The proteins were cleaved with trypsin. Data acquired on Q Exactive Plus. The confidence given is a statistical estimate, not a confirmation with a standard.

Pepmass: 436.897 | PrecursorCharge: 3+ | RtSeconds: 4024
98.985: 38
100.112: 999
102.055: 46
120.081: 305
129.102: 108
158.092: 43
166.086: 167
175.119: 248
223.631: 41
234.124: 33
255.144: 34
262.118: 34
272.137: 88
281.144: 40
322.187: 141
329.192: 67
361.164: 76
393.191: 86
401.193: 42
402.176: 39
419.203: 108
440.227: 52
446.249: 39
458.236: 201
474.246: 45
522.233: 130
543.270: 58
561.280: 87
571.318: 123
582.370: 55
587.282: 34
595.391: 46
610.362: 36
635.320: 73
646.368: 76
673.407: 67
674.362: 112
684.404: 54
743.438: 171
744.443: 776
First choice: RGM(ox)ISLLEAM(ox)R (prob. 99%)
Modified residues: oxidation on M3 and oxidation on M10
Calculated monoisotopic mass: 1307.6690 Da
Explained intensity: 34%
Cleavages seen: 7 of 10
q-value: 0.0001
Peak identities:
mz,ion
175.119,y1
458.236,y4-CH4SO
522.233,y4
571.318,y5-CH4SO
674.362,b6
272.137,b5-H2O++
561.280,b5
393.191,y3
646.368,a6
361.164,b3
635.320,y5
329.192,y3-CH4SO
543.270,b5-H2O
684.404,y6-CH4SO
102.055,E immonium
474.246,b4
158.092,y1-NH3
281.144,b5++
610.362,b6-CH4SO